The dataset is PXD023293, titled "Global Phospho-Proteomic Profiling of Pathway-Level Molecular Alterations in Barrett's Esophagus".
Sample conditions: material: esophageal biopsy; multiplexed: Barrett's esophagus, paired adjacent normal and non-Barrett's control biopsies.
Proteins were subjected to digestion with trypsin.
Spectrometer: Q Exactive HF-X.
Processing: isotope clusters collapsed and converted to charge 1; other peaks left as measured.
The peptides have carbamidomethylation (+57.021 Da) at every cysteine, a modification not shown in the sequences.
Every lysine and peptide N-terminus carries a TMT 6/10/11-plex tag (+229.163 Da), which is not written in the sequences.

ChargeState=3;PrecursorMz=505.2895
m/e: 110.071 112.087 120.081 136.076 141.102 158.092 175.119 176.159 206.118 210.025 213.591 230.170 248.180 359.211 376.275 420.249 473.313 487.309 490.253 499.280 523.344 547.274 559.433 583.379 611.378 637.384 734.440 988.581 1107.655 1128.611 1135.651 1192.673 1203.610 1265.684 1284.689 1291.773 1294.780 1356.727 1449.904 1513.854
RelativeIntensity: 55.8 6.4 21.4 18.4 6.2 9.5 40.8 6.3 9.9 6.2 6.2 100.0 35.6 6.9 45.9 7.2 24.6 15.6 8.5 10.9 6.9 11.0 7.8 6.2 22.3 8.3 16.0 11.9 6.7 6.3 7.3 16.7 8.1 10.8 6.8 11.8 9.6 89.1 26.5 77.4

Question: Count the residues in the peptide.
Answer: Number of residues: 9.

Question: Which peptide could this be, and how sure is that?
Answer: KQESGFGFR
Match confidence: very strong, 98%

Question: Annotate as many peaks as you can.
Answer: 230.170 (tag ion) | 1513.854 (parent) | 175.119 (y1) | 120.081 (Imm-F) | 1192.673 (b7) | 988.581 (b5) | 499.280 (parent-H2O+++) | 158.092 (y1-NH3) | 559.433 (a1) | 1135.651 (b6) | 1107.655 (a6) | 112.087 (Imm-R-NH3)

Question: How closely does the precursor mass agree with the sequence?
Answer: From the calculated m/z, 505.2891, an error of +0.8 ppm follows.

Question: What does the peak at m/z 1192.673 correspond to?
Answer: Ion: b7. m/z: 1192.673. Corresponds to the first 7 residues (KQESGFG), charge 1+.